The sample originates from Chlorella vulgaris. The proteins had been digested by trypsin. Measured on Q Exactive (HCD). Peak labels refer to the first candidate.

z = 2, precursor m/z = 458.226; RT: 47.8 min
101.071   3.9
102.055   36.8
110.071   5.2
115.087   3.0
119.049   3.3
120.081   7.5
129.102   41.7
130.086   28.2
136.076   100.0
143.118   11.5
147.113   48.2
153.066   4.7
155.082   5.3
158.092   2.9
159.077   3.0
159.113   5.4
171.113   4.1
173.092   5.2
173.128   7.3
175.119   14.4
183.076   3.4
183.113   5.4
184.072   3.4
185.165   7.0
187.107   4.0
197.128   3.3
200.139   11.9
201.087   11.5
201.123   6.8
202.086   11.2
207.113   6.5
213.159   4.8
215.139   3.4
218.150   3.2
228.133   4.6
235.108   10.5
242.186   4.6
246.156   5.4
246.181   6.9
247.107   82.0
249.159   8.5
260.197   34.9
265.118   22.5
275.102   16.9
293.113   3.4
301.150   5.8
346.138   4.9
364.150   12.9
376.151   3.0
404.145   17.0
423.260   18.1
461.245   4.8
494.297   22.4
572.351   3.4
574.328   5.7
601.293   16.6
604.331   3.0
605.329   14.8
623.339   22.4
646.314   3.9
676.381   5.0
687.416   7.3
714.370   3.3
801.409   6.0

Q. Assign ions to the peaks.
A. 102.055: a1, 129.102: y1-H2O, 130.086: y1-NH3, 136.076: imm. Y, 147.113: y1, 173.092: internal EA-CO, 183.076: internal EA-H2O, 201.087: internal EA, 207.113: internal AY-CO, 235.108: internal AY, 242.186: y2-H2O, 260.197: y2, 265.118: a2, 275.102: b2-H2O, 293.113: b2, 346.138: internal YEA-H2O, 364.150: internal YEA, 404.145: b3-H2O, 423.260: y3, 494.297: y4, 605.329: y5-H2O, 623.339: y5

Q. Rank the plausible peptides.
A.
#1 EYEAYLK, 99%